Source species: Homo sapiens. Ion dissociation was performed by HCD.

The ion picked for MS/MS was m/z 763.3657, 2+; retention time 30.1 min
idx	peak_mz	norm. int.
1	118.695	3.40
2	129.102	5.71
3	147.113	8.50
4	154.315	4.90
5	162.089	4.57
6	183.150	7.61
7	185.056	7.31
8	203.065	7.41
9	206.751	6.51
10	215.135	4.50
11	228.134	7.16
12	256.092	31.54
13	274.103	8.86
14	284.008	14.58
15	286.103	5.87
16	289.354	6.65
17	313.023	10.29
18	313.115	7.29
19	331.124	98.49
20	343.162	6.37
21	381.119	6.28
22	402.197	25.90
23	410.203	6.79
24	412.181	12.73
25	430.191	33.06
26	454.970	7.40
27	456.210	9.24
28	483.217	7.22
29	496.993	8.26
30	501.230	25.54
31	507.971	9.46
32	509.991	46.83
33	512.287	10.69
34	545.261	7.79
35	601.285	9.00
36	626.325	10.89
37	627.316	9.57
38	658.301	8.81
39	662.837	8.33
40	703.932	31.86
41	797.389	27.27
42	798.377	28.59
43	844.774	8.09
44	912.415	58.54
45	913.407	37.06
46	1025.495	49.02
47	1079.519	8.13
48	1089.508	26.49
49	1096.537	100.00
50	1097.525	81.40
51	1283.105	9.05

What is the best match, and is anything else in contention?
DSAGVAIDGNNHEVK
How sure: 99%
Lower-ranked matches: none found

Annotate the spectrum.
- 147.11: y1 +K
- 512.29: y4 +HEV
- 626.33: y5 +N
- 797.39: y7 +GN
- 912.42: y8 +D
- 1025.50: y9 +I
- 1096.54: y10 +A
- 203.07: b2 +DS
- 274.10: b3 +A
- 331.12: b4 +G
- 430.19: b5 +V
- 501.23: b6 +A
- 129.10: y1-18
- 1079.52: y10-17
- 185.06: b2-18
- 256.09: b3-18
- 313.12: b4-18
- 412.18: b5-18
- 483.22: b6-18
- 402.20: a5
- 228.13: int(AGV)

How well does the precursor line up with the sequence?
Error in ppm: 0.0 (calculated m/z 763.3657).

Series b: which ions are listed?
b2, b3, b4, b5 and b6.